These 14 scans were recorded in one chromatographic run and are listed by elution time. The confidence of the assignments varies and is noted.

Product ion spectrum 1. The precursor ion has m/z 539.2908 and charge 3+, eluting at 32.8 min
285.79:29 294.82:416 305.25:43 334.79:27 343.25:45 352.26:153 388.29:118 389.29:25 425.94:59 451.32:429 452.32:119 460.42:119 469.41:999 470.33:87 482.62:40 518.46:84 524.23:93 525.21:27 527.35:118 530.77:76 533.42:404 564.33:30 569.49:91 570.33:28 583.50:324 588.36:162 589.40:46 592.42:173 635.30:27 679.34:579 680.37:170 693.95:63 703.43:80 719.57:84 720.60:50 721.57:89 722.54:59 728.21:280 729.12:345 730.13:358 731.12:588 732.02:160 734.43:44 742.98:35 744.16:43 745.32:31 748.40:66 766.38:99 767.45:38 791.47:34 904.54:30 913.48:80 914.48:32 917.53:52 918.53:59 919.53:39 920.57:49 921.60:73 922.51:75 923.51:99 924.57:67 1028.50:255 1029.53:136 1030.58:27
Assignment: [TMTpro]-SATDSFDHK[TMTpro]
Probability: 99%
Formula: C58[13C]14H112N14[15N]4O23 | Cleavages seen: 6 of 8 | Precursor neutral mass: 1614.851 Da | Residues whose order the peaks leave open: S1-T3
Annotation:
469.41	y5^2
679.34	b4
451.32	y1
294.82	y2^2
533.42	precursor-18^3
583.50	b8^2
1028.50	b7
680.37	b4 M+1
588.36	y2
352.26	y3^2
1029.53	b7 M+1
460.42	y5-18^2
452.32	y1 M+1
766.38	b5
913.48	b6
703.43	y3
748.40	b5-18
425.94	y4^2
589.40	y2 M+1
767.45	b5 M+1
914.48	b6 M+1
564.33	b3

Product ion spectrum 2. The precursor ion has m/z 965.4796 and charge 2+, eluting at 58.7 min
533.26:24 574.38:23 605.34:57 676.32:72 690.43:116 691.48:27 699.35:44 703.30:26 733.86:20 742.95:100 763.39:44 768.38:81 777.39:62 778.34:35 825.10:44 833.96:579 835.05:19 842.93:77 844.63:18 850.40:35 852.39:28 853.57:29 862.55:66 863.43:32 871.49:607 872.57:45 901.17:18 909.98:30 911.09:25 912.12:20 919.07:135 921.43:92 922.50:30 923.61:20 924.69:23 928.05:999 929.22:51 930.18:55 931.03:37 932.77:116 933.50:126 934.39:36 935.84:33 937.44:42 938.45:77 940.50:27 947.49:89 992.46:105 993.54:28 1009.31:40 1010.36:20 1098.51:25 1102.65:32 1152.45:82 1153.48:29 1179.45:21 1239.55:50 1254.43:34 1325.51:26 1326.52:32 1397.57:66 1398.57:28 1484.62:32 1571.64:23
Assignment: [TMTpro]-SNVASSAAC[Carbamidomethyl]SSASSLGLG
Probability: 90%
Formula: C71[13C]7H133N21[15N]2O31S | Cleavages seen: 12 of 17 | Precursor neutral mass: 1928.945 Da | Residues whose order the peaks leave open: S1-V3, L15-G18
Annotation:
992.46	b8
921.43	b7
1152.45	b9
938.45	y10
676.32	b4
1397.57	b12
605.34	b3
1239.55	b10
763.39	b5
1009.31	y11
850.40	b6
1254.43	y14
1484.62	b13
1326.52	b11
922.50	b7 M+1
1153.48	b9 M+1
1398.57	b12 M+1
993.54	b8 M+1
1325.51	y15
533.26	y6
1571.64	b14
1010.36	y11 M+1

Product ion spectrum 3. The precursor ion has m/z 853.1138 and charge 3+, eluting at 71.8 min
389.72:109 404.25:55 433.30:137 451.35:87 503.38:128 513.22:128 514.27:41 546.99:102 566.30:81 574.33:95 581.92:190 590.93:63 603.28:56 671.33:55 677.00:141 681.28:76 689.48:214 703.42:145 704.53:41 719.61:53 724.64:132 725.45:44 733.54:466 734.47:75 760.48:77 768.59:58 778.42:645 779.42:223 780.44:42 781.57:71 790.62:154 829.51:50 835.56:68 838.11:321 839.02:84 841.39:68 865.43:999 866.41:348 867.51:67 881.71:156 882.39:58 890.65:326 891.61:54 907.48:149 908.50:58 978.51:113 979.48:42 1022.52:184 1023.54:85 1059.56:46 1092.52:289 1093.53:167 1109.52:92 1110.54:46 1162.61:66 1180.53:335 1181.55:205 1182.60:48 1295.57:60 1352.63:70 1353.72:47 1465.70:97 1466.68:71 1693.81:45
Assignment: [TMTpro]-VVAEGFDSAN[Deamidated]GINISPDDK[TMTpro]
Probability: 95%
Formula: C99[13C]14H179N23[15N]4O39 | Cleavages seen: 18 of 18 | Precursor neutral mass: 2556.320 Da | Residues whose order the peaks leave open: none
Annotation:
865.43	y5
778.42	y4
733.54	b12^2
866.41	y5 M+1
1180.53	b9
890.65	b15^2
838.11	b14-18^2
1092.52	y7
779.42	y4 M+1
689.48	y10^2
1181.55	b9 M+1
581.92	b9-18^2
1022.52	b7
1093.53	y7 M+1
881.71	b15-18^2
790.62	b13^2
907.48	b6
703.42	b4
677.00	b11^2
433.30	y1-18 or y5^2
724.64	b12-18^2 or y11^2
503.38	b2
978.51	y6
389.72	y4^2
546.99	y7^2
1465.70	b12
574.33	b3
1109.52	b8
451.35	y1
1023.54	b7 M+1
566.30	y2
760.48	b5
681.28	y3
1466.68	b12 M+1
781.57	b13-18^2
1352.63	b11
1162.61	b9-18
590.93	b9^2
1295.57	b10
768.59	y12^2
908.50	b6 M+1
603.28	y8^2
404.25	b1
1353.72	b11 M+1
1110.54	b8 M+1
979.48	y6 M+1
704.53	b4 M+1

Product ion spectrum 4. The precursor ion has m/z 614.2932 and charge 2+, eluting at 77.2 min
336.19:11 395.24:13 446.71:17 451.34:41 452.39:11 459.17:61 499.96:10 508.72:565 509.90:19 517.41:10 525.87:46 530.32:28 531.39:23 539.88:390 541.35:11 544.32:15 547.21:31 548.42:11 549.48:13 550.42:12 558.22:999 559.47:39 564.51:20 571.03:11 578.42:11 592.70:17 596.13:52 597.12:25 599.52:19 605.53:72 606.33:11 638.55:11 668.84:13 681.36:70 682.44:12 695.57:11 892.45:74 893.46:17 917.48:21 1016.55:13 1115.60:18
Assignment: unidentified
Precursor neutral mass: 1226.572 Da

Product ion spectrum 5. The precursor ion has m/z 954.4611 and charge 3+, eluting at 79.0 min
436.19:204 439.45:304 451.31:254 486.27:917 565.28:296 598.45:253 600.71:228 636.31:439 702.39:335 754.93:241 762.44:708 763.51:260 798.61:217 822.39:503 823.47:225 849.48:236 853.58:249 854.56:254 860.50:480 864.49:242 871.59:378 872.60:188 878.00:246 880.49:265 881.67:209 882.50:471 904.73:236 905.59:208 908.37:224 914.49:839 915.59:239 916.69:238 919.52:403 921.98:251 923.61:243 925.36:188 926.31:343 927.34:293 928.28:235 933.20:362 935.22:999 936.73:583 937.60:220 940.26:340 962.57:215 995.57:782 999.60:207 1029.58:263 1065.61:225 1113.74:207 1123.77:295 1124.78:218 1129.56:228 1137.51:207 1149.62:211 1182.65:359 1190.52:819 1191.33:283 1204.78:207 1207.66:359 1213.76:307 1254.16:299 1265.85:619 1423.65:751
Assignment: [TMTpro]-AC[Carbamidomethyl]LISLGYDVENDR[Deamidated]QGEAEFNR
Probability: 85%
Formula: C115[13C]7H190N32[15N]2O43S | Cleavages seen: 10 of 21 | Precursor neutral mass: 2860.361 Da | Residues whose order the peaks leave open: A1-I4, D9-D13, R14-Q15, G16-E17, F20-R22
Annotation:
762.44	b4
822.39	y7
636.31	y5
1182.65	b8
1213.76	b19^2
565.28	y4
921.98	y15^2
878.00	b13^2
849.48	b5
823.47	y7 M+1
962.57	b6
1113.74	b17^2
1204.78	b19-18^2
436.19	y3

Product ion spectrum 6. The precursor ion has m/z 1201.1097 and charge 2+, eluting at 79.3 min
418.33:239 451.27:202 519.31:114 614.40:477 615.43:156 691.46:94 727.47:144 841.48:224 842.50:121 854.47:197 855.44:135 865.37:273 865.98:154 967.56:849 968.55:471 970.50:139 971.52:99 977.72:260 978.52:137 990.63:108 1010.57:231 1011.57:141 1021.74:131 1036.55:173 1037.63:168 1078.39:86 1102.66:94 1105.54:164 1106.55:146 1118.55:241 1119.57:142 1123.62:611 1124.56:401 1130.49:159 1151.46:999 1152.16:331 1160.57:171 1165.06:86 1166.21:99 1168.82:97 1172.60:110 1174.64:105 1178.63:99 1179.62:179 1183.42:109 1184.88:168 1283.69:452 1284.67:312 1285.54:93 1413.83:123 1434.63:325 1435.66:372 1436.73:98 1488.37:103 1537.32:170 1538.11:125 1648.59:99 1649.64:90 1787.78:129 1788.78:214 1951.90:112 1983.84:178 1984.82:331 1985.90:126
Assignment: [TMTpro]-ITGDYLC[Trioxidation]SPEENIYK[TMTpro]
Probability: 90%
Formula: C93[13C]14H167N19[15N]4O36S | Cleavages seen: 11 of 14 | Precursor neutral mass: 2400.205 Da | Residues whose order the peaks leave open: G3-D4, S8-E10
Annotation:
967.56	b6
614.40	y2
968.55	b6 M+1
1283.69	y8
1434.63	y9
1284.67	y8 M+1
1118.55	b7
418.33	b1
841.48	y4
451.27	y1
854.47	b5
1179.62	y7-17
1983.84	y14
615.43	y2 M+1
727.47	y3
1119.57	b7 M+1
970.50	y5
855.44	b5 M+1
1787.78	b13
842.50	y4 M+1
519.31	b2
971.52	y5 M+1
1178.63	y7-18
691.46	b4

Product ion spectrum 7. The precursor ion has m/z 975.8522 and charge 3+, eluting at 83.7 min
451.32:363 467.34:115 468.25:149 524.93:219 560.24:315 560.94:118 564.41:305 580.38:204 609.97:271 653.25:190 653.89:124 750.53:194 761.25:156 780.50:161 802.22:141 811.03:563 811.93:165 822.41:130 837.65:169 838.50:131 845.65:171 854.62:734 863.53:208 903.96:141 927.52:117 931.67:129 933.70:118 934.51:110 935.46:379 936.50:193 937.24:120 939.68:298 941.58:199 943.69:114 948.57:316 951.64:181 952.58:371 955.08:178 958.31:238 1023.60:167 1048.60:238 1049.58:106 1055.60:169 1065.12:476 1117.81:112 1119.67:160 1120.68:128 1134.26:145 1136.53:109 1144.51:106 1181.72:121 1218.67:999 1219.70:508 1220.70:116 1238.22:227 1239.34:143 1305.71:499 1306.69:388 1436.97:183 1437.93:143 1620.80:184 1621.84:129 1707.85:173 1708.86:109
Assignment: [TMTpro]-EN[Deamidated]C[Carbamidomethyl]LILAVSPANSDLAN[Deamidated]SDALK[TMTpro]
Probability: 65%
Runners-up: [TMTpro]-EN[Deamidated]C[Carbamidomethyl]LILAVSPAN[Deamidated]SDLANSDALK[TMTpro], 30%
Too few site-determining ions to place the modification firmly.
Precursor neutral mass: 2924.535 Da
Annotation, taking the likeliest candidate:
1218.67	b8
854.62	y14^2
811.03	y13^2
1219.70	b8 M+1
1305.71	b9
1306.69	b9 M+1
935.46	b5
952.58	y6
451.32	y1
564.41	y2
939.68	y16^2
609.97	b8^2
1048.60	b6
524.93	b6^2
750.53	y4
936.50	b5 M+1
1620.80	y13
1707.85	y14
837.65	y5
1023.60	y7
1119.67	b7 or y8-17
903.96	y15^2
822.41	b4
1621.84	y13 M+1
1181.72	b20^2
1136.53	y8
1708.86	y14 M+1
1049.58	b6 M+1

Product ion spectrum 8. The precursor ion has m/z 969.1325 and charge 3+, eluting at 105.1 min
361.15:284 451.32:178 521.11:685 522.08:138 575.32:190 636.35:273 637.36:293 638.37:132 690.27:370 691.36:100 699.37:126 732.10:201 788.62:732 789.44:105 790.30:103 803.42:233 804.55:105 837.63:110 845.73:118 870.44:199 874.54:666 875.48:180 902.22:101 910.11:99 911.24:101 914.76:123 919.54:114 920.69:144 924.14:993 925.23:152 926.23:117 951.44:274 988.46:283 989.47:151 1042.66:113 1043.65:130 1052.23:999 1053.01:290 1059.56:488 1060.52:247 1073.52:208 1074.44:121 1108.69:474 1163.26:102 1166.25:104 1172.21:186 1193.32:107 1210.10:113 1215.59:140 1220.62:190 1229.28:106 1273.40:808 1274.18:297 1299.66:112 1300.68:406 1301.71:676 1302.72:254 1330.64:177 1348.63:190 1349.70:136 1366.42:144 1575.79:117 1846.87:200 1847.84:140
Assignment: [TMTpro]-IYDDDFFQNLDGVANALDN[Deamidated]VDAR
Probability: 90%
Formula: C121[13C]7H190N30[15N]2O45 | Cleavages seen: 13 of 22 | Precursor neutral mass: 2904.376 Da | Residues whose order the peaks leave open: I1-Y2, D3-F6, N9-L10, G12-V13, N15-A16, N19-V20, D21-A22
Annotation:
1052.23	b16^2
924.14	b13^2
1273.40	b20^2
788.62	b10^2
874.54	b12^2 or y8
1059.56	y10
1108.69	b17^2
690.27	y6
361.15	y3
988.46	y9
1060.52	y10 M+1
803.42	y7
1073.52	b6
1846.87	b13
1220.62	b7
575.32	y5
1348.63	b8
989.47	y9 M+1
1366.42	b22^2
1847.84	b13 M+1
1215.59	y12
1349.70	b8 M+1
1074.44	b6 M+1
1575.79	b10
804.55	y7 M+1
1166.25	b18^2
1163.26	y21^2
691.36	y6 M+1

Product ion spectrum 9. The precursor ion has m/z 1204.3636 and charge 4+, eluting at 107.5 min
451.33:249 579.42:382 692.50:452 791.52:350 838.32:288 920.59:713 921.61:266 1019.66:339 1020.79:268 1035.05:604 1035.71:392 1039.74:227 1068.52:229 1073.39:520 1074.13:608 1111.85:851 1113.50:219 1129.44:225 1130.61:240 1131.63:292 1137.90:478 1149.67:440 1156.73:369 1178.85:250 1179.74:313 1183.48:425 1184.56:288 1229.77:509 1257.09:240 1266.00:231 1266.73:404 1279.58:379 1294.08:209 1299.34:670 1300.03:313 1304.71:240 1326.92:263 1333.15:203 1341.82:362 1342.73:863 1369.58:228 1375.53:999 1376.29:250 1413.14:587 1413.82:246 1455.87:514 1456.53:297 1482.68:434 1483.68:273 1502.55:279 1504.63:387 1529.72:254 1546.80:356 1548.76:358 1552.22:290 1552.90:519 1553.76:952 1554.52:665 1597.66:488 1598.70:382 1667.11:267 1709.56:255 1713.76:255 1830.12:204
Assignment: [TMTpro]-EC[Carbamidomethyl]EDVMDWIN[Deamidated]DK[TMTpro]EAIVTSEELGQDLEHVEVLQK[TMTpro]
Probability: 75%
Runners-up: [TMTpro]-EC[Carbamidomethyl]EDVMDWINDK[TMTpro]EAIVTSEELGQDLEHVEVLQK[TMTpro] selected as M+1, 10%
The 1 Da shift has two readings: isotope or deamidation.
Precursor neutral mass: 4813.425 Da
Annotation, taking the likeliest candidate:
1111.85	y24^3
920.59	y5
1299.34	b28^3
1035.05	y22^3
1073.39	y23^3 or b12^2
1229.77	b15^2
1597.66	b10
1137.90	b13^2
692.50	y3
1149.67	y25^3
1482.68	b9
1183.48	b7
1035.71	y15^2
579.42	y2
1598.70	b10 M+1
1279.58	b16^2
1156.73	y7
791.52	y4
1019.66	y6
1552.22	y22^2
1184.56	b7 M+1
838.32	b4
1502.55	b20^2
1483.68	b9 M+1
1020.79	y6 M+1
1667.11	y24^2
921.61	y5 M+1
1326.92	y21-18^2
451.33	y1
1266.00	b27^3
1068.52	b6
1369.58	b8
1129.44	y17^2
1830.12	b26^2

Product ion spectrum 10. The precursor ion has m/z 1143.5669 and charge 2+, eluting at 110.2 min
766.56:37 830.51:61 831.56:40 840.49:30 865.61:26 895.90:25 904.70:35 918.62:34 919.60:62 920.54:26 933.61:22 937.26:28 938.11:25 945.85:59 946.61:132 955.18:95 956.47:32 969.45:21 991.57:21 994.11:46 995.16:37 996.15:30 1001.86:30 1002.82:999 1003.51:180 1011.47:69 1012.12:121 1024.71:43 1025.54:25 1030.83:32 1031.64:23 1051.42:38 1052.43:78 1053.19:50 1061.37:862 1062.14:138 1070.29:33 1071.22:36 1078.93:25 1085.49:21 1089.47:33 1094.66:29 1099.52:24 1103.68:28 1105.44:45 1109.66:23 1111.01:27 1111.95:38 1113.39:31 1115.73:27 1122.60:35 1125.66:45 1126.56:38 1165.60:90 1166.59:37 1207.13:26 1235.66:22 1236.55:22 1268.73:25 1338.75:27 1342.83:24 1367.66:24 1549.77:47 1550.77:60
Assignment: [TMTpro]-VVDDNGFNPTWEETLVF
Probability: 75%
Precursor neutral mass: 2285.119 Da
Annotation:
1165.60	b8
830.51	b5-17
1549.77	b11
831.56	b5-17 M+1
1051.42	b7
1166.59	b8 M+1
1235.66	y10

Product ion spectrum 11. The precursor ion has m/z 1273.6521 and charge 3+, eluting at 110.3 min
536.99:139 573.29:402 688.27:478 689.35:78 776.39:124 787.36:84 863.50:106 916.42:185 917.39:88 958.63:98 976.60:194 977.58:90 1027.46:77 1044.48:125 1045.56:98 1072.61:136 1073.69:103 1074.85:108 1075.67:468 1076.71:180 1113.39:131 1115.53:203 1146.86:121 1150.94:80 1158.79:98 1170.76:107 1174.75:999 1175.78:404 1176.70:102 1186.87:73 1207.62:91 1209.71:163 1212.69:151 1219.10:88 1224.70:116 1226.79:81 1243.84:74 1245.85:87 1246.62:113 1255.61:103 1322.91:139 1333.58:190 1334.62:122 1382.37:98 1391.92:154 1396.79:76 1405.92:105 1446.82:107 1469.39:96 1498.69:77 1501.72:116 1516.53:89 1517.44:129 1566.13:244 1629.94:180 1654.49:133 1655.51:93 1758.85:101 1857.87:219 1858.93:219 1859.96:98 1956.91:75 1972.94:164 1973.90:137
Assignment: [TMTpro]-QETISLVVVPSNVDIATTEALSMAQEVDPEGDR selected as M+1
Probability: 98%
Formula: C156[13C]7H270N40[15N]2O60S | Cleavages seen: 16 of 32 | Precursor neutral mass: 3817.934 Da (M+1 peak) | Residues whose order the peaks leave open: Q1-I4, V9-P10, S11-V13, D14-A20, P29-R33
Annotation:
1174.75	b8
688.27	y6
1075.67	b7
1175.78	b8 M+1
573.29	y5
1566.13	b27^2
1115.53	y10
976.60	b6
1333.58	y12
916.42	y8
1076.71	b7 M+1
1322.91	y25^2
1044.48	y9
776.39	b4
1334.62	y12 M+1
1224.70	y23^2
1246.62	y11
1074.85	y20^2
1446.82	y13
863.50	b5
1045.56	y9 M+1
958.63	b6-18
1469.39	y28-18^2
977.58	b6 M+1
1516.53	b26^2
917.39	y8 M+1
787.36	y7
689.35	y6 M+1
1027.46	y9-17
1186.87	b20^2

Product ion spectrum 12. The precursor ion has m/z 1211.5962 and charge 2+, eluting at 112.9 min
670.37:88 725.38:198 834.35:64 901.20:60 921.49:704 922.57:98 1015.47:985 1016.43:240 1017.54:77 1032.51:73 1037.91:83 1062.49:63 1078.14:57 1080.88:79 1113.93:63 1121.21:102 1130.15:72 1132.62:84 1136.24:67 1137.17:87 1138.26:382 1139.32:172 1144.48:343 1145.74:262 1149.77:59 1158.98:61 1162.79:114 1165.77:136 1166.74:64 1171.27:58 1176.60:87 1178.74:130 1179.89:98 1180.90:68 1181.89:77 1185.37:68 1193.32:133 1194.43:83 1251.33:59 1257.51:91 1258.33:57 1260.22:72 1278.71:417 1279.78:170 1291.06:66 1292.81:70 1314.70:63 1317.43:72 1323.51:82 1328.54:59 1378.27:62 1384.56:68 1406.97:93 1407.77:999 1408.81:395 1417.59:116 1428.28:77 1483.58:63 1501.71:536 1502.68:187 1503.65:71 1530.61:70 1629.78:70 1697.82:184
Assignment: [TMTpro]-YAGEPVPFIEPPESFEFY
Probability: 90%
Formula: C112[13C]7H161N19[15N]2O33 | Cleavages seen: 5 of 17 | Precursor neutral mass: 2421.178 Da | Residues whose order the peaks leave open: Y1-E4, P5-V6, P7-F8, P11-Y18
Annotation:
1407.77	b10
1015.47	y8
921.49	b6
1501.71	y12
1278.71	b9
1408.81	b10 M+1
1144.48	y9
1016.43	y8 M+1
725.38	b4
1502.68	y12 M+1
1697.82	y14
1279.78	b9 M+1
1165.77	b8
922.57	b6 M+1
1257.51	y10
1166.74	b8 M+1
1258.33	y10 M+1

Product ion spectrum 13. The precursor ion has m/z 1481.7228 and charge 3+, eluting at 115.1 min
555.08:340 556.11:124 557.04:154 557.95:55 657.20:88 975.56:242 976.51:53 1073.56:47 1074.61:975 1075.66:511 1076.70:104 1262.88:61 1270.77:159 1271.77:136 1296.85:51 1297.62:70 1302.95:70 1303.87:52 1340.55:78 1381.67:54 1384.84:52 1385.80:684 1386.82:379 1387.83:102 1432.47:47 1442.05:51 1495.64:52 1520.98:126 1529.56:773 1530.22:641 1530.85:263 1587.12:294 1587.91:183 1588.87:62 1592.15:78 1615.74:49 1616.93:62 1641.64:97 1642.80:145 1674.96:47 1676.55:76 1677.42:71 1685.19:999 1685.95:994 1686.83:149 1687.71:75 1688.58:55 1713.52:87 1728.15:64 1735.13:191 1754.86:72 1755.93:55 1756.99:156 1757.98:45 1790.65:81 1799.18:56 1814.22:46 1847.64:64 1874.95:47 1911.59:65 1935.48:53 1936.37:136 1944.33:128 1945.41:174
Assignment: [TMTpro]-GLEELEVPVDPPPSSPAQEALDLLFN[Deamidated]C[Carbamidomethyl]ESTEEASGSPAR
Probability: 55%
Precursor neutral mass: 4442.147 Da
Annotation:
1685.19	y32^2
1074.61	b7
1529.56	y29^2
1385.80	b10
1075.66	b7 M+1
1386.82	b10 M+1
1587.12	y30^2
975.56	b6
1735.13	y33^2
1270.77	b9
1642.80	y15
1271.77	b9 M+1
1520.98	y29-18^2
1790.65	y34-18^2
1340.55	y25^2
1911.59	y36-18^2
976.51	b6 M+1
1935.48	b33^2
1495.64	y14
1073.56	y11-18

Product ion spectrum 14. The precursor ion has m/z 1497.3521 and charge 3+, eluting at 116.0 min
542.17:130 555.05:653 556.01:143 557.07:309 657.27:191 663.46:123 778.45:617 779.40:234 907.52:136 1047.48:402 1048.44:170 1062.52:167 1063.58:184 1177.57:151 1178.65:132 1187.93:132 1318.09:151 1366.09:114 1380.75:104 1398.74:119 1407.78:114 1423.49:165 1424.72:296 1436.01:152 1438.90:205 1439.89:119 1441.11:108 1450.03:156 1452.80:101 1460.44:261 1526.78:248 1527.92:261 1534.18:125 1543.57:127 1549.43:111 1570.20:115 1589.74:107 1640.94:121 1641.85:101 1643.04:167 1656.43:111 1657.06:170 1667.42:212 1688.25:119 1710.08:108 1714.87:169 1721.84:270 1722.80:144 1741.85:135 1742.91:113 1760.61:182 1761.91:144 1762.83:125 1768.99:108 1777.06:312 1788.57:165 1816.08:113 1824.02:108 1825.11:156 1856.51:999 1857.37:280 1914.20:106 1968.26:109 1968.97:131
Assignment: [TMTpro]-SRDN[Deamidated]GPDGM[Oxidation]EPEGVIESNWNEIVDSFDDMNLSESLLR selected as M+2
Probability: 70%
Precursor neutral mass: 4489.034 Da (M+2 peak)
Annotation:
778.45	b4
1047.48	b7
1527.92	y13 M+1
1526.78	y13
779.40	b4 M+1
1048.44	b7 M+1
1062.52	y9
1177.57	y10
1318.09	b21^2
1178.65	y10 M+1
663.46	b3
1656.43	b27^2
1589.74	b12-17 or b26-18^2
1380.75	b10

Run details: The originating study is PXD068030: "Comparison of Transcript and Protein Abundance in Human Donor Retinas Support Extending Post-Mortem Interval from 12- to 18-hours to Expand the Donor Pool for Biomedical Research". The sample under study is from Homo sapiens. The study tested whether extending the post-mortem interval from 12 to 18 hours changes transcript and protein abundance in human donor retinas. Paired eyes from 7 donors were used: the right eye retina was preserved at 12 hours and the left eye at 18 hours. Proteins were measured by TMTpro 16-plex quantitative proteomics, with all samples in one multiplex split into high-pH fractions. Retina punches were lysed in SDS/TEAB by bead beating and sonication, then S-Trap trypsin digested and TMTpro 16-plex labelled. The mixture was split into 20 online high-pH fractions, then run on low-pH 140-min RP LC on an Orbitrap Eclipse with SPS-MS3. Recorded for this sample: material: retina (macular punch inferior to fovea); mixed in multiplex: post-mortem interval 12 h and 18 h, 7 donors; fraction: high pH fraction 22% acetonitrile. Digest: trypsin. Instrument: Orbitrap Eclipse (fragmentation by CID). Fragment masses are of low resolution, good to about 0.5 m/z.